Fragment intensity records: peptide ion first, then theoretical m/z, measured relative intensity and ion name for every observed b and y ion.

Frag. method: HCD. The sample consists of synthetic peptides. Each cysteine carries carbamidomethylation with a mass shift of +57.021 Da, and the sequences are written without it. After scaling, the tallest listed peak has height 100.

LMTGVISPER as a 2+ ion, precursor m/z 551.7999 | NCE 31
989.5084|9 y9+
858.4680|100 y8+
757.4203|40 y7+
700.3988|11 y6+
601.3304|66 y5+
502.2694|3 b5+
488.2463|40 y4+
403.2010|2 b4+
401.2143|10 y3+
346.1795|5 b3+
245.1318|20 b2+
175.1190|7 y1+

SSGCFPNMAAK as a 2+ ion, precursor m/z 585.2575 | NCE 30
1082.4757|2 y10+
995.4437|28 y9+
938.4222|9 y8+
778.3916|54 y7+
631.3232|100 y6+
539.1918|2 b5+
534.2704|6 y5+
469.7148|5 y8++
420.2275|5 y4+
392.1234|8 b4+
389.6995|3 y7++
316.1653|2 y6++
289.1870|8 y3+
232.0928|2 b3+
218.1499|7 y2+
175.0713|14 b2+
147.1128|7 y1+

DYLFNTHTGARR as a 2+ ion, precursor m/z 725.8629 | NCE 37
1276.6069|5 b11+
1120.5059|3 b10+
1059.5443|8 y9+
912.4758|8 y8+
798.4329|5 y7+
754.3406|2 b6+
697.3853|8 y6+
668.3495|57 y11++
586.8178|9 y10++
560.3263|8 y5+
539.2500|3 b4+
530.2758|13 y9++
459.2786|5 y4+
456.7415|10 y8++
402.2572|2 y3+
399.7201|7 y7++
392.1816|29 b3+
349.1963|7 y6++
331.2201|2 y2+
279.0975|100 b2+
175.1190|62 y1+

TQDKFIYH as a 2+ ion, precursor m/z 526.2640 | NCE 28
896.4512|38 b7+
822.4145|60 y6+
733.3879|17 b6+
707.3875|13 y5+
620.3038|13 b5+
579.2925|19 y4+
475.7402|12 y7++
473.2354|7 b4+
432.2242|10 y3+
345.1405|14 b3+
319.1401|40 y2+
230.1135|44 b2+
156.0768|100 y1+

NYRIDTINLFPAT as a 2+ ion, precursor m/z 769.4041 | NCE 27
1250.6528|79 b10+
1104.5935|8 y10+
1103.5844|23 b9+
991.5095|5 y9+
990.5003|15 b8+
876.4574|6 b7+
763.3734|2 b6+
674.3564|1 b11++
662.3256|3 b5+
625.8300|2 b10++
552.2958|12 b9++
495.7538|15 b8++
435.2238|12 y4+
288.1554|100 y3+
191.1026|3 y2+

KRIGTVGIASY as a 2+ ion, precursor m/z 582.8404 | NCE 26
1036.5786|4 y10+
983.5997|11 b10+
896.5676|64 b9+
880.4775|3 y9+
825.5305|56 b8+
712.4464|14 b7+
655.4250|19 b6+
609.3243|2 y6+
556.3566|4 b5+
510.2558|4 y5+
492.3035|97 b10++
455.3089|2 b4+
453.2344|2 y4+
448.7874|76 b9++
413.2689|36 b8++
398.2874|2 b3+
356.7269|4 b7++
340.1503|28 y3+
285.2033|7 b2+
269.1132|100 y2+
182.0812|55 y1+